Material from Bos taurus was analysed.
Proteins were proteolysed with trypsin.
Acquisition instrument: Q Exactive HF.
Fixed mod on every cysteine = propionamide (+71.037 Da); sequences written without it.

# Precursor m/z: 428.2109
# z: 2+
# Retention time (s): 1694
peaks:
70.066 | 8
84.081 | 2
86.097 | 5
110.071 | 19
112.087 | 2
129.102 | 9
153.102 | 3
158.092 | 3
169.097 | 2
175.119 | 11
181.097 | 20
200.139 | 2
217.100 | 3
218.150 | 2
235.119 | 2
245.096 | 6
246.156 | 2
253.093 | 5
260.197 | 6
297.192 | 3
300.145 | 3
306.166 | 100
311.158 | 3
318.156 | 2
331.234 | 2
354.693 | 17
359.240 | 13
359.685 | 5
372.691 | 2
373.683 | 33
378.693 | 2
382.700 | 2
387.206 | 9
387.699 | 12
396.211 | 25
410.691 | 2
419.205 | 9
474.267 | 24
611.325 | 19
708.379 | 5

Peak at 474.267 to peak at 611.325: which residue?
A residue mass of 137.059, that of histidine (H), matches the observed gap of 137.058.

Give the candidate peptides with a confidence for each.
M[Oxidation]PHDLAR, probability 99%

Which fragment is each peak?
P immonium = 70.066; L/I immonium = 86.097; H immonium = 110.071; R-NH3 immonium = 112.087; y1-NH3 = 158.092; y1 = 175.119; b2-CH4SO = 181.097; a2 = 217.100; internal PH = 235.119; b2 = 245.096; y2 = 246.156; internal HD = 253.093; y5++ = 306.166; b3-CH4SO = 318.156; y6++ = 354.693; y3 = 359.240; prec-CH4SO++ = 396.211; prec-H2O++ = 419.205; y4 = 474.267; y5 = 611.325; y6 = 708.379

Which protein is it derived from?
Trifunctional enzyme subunit beta, mitochondrial (HADHB, O46629), residues 76 to 82.

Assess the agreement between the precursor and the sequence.
The deviation from the calculated m/z of 428.2107 is +0.4 ppm.